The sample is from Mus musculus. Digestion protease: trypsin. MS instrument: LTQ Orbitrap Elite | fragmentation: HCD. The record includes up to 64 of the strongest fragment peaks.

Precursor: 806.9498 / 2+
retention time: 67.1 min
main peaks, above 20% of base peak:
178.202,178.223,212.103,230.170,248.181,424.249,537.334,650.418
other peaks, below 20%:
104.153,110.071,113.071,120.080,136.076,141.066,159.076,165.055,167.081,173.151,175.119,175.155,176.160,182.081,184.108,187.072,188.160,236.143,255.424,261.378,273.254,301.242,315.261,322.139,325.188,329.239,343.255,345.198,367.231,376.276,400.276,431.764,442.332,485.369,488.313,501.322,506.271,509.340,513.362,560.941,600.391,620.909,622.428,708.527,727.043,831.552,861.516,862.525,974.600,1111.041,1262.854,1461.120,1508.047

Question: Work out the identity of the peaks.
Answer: 230.170 = cleaved tag; 650.418 = b4+; 537.334 = b3+; 424.249 = b2+; 509.340 = a3+; 325.188 = internal-IPN; 367.231 = b1+; 136.076 = Imm-Y; 182.081 = y1+; 110.071 = Imm-H; 861.516 = b6+; 322.139 = y3-H2O+; 974.600 = b7+

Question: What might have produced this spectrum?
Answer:
* (tmt)-HGLIPNLLGEGTY - very high, 99%